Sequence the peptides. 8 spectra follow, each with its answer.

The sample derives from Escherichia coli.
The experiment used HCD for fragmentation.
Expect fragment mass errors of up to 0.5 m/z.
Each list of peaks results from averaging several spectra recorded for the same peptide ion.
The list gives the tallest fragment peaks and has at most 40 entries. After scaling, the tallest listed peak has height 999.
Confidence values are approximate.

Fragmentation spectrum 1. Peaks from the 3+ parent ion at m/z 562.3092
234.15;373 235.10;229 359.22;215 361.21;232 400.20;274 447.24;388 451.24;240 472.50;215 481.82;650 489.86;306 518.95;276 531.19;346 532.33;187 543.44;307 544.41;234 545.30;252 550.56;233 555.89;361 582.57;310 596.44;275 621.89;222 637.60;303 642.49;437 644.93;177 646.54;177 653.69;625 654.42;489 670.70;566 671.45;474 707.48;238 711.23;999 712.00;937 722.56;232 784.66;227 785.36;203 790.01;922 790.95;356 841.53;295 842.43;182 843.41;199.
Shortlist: {"IEHDIVHGLQALPSR": "secure, 99%"}
Stretches of unproven order: I1-E2, D4-V6, P13-R15
Marked peaks: 359.22 y3, 451.24 b8++, 472.50 y4, 481.82 y13+++, 489.86 y9++, 543.44 y5, 653.69 y12++, 671.45 y6, 707.48 b6, 784.66 y7, 841.53 y8, 842.43 y8 13C

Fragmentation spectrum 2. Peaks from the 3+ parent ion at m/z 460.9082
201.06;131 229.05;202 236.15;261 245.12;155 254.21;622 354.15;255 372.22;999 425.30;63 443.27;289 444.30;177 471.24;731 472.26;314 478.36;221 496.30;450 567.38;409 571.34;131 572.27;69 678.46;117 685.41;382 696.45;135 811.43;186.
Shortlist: {"AYHVVDEAEL(+6)TK": "secure, 99%"}
Stretches of unproven order: A1-H3, E9-K12
Marked peaks: 236.15 b4++, 354.15 b3-H2O, 372.22 b3, 443.27 b8++ or a4, 471.24 b4, 472.26 b4 13C, 478.36 y4-H2O, 496.30 y4, 567.38 y5, 678.46 y6-H2O, 685.41 b6, 696.45 y6, 811.43 y7

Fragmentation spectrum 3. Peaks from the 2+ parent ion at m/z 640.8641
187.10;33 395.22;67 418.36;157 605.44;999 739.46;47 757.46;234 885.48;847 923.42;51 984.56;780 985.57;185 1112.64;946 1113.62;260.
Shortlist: {"APGAVEPLQSAIK": "probable, 90%"}
Stretches of unproven order: G3-A4, E6-Q9, S10-K13
Marked peaks: 418.36 y4, 605.44 y12++, 739.46 y7-NH3, 885.48 y8, 984.56 y9, 985.57 y9 13C, 1112.64 y11, 1113.62 y11 13C

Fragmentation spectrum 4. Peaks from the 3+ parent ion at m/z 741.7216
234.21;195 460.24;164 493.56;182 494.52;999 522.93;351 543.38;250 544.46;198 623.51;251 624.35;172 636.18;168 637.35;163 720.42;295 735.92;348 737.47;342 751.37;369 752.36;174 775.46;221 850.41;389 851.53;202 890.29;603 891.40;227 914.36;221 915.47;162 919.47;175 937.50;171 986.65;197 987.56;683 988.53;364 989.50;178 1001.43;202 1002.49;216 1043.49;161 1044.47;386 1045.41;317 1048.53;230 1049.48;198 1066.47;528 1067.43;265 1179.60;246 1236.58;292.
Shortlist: {"ISHGKVDLSELGPN(deam)ADELLSK": "secure, 99%"}
Stretches of unproven order: I1-D7, A15-E17, S20-K21
Marked peaks: 234.21 y2, 460.24 y4, 494.52 y9++, 522.93 y10++, 720.42 b7-NH3, 735.92 parent-H2O+++, 737.47 b7, 751.37 b15-H2O++, 775.46 y7, 850.41 b8, 851.53 b8 13C, 890.29 y8, 891.40 y8 13C, 919.47 b9-H2O, 937.50 b9, 986.65 b19-H2O++, 987.56 y9, 988.53 y9 13C, 1044.47 y10, 1045.41 y10 13C, 1048.53 b10-H2O, 1066.47 b10, 1067.43 b10 13C, 1179.60 b11, 1236.58 b12

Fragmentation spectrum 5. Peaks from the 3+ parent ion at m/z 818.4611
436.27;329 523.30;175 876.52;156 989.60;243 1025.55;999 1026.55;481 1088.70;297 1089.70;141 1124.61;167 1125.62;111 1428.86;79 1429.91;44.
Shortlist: {"NKPATL(+6)STGLVIQVPEYL(+6)SPGEK": "probable, 90%"}
Stretches of unproven order: N1-G9, I12-Q13, P15-K23
Marked peaks: 876.52 b9, 989.60 b10, 1025.55 y9, 1026.55 y9 13C, 1088.70 b11, 1124.61 y10, 1125.62 y10 13C, 1428.86 b14, 1429.91 b14 13C

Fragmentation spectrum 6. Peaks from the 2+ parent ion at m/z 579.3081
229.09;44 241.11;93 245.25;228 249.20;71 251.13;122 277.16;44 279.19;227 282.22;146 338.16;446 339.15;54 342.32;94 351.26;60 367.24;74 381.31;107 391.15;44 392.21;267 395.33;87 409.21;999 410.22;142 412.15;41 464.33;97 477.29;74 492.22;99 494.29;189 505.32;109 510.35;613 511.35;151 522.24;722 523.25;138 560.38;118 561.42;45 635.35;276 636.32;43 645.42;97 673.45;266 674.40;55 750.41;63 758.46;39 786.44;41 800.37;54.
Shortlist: {"Q(pyro)EPALIDYLI": "secure, 99%"}
Stretches of unproven order: Q1-E2
Marked peaks: 241.11 b2, 245.25 y2, 338.16 b3, 391.15 b4-H2O, 392.21 b4-NH3, 409.21 b4, 410.22 b4 13C, 494.29 a5, 505.32 y4-H2O or b5-NH3, 522.24 b5, 523.25 y4, 635.35 b6, 750.41 b7

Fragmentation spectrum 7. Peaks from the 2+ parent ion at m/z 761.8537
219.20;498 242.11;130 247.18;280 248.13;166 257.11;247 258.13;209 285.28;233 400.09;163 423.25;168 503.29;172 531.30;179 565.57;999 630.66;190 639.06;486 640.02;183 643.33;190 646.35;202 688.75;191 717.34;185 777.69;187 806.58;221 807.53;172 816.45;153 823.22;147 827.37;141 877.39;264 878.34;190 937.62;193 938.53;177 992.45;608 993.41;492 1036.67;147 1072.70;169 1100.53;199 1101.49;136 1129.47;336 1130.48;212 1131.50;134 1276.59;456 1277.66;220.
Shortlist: {"FVFHDAYGYFEK": "secure, 99%"}
Stretches of unproven order: F1-V2, G8-Y9, F10-K12
Marked peaks: 219.20 a2, 247.18 b2, 423.25 y3, 503.29 a4, 531.30 b4, 565.57 y9++, 639.06 y10++, 643.33 y5, 646.35 b5, 717.34 b6, 877.39 y7, 878.34 y7 13C, 992.45 y8, 993.41 y8 13C, 1100.53 b9, 1101.49 b9 13C, 1129.47 y9, 1130.48 y9 13C, 1276.59 y10, 1277.66 y10 13C

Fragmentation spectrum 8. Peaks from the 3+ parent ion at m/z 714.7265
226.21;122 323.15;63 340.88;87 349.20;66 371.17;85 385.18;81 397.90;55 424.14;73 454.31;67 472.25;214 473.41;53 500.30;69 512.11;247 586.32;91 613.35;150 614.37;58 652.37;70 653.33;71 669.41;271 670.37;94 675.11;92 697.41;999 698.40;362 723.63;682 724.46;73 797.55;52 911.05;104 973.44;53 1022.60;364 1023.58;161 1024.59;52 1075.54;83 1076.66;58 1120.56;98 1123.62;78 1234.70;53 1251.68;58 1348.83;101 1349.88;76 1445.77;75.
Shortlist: {"RDVTPQPPQTPQALL(+6)EFAK": "secure, 99%"}
Stretches of unproven order: R1-V3, P5-Q6, P11-Q12, A13-L14, L15-K19
Marked peaks: 349.20 b6++, 371.17 b3, 397.90 b7++, 472.25 b4, 473.41 b4 13C, 512.11 y9++, 613.35 y5, 614.37 y5 13C, 669.41 a6, 675.11 y12++, 697.41 b6, 698.40 b6 13C, 723.63 y13++, 797.55 y7, 1022.60 y9, 1023.58 y9 13C, 1120.56 b10, 1123.62 y10, 1234.70 y11-NH3, 1251.68 y11, 1348.83 y12, 1349.88 y12 13C, 1445.77 y13